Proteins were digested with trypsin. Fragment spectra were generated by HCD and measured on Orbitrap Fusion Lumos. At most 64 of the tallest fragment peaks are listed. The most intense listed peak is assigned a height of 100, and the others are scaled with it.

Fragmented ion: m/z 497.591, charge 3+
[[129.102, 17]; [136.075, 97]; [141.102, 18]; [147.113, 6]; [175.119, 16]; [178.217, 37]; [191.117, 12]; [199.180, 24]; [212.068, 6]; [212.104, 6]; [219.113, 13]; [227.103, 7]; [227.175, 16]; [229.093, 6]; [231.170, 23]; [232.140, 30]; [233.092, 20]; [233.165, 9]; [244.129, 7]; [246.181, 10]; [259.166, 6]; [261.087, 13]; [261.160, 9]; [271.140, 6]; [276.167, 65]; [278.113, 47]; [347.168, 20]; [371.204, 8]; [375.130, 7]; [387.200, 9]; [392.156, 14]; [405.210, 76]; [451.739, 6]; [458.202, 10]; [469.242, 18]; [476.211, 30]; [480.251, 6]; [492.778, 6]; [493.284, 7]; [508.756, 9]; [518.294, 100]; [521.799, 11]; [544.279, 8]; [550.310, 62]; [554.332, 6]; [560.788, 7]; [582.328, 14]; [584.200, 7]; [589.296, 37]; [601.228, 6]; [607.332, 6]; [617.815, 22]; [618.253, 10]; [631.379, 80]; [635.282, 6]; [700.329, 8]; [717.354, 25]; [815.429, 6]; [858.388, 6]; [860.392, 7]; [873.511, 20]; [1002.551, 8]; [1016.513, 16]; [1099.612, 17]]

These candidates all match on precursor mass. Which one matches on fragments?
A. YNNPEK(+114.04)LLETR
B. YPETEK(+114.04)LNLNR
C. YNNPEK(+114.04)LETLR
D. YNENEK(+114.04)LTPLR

Answer: A, YNNPEK(+114.04)LLETR.

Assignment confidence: very strong, 99%
Matched peaks: 136.075 imm. Y, 175.119 y1+, 199.180 int(LL-CO), 212.104 int(NP), 227.103 int(PE), 227.175 int(LL), 229.093 int(NN), 261.087 b2-NH3+, 276.167 y2+, 278.113 b2+, 375.130 b3-NH3+, 387.200 y3-H2O+, 392.156 b3+, 405.210 y3+, 469.242 int(PEK(+114.04)), 492.778 y7-H2O++, 493.284 y7-H2O++ isotope, 518.294 y4+, 550.310 y8++, 582.328 int(PEK(+114.04)L), 601.228 b5-NH3+, 607.332 y9++, 618.253 b5+, 631.379 y5+, 860.392 b6+, 873.511 y6+, 1002.551 y7+, 1099.612 y8+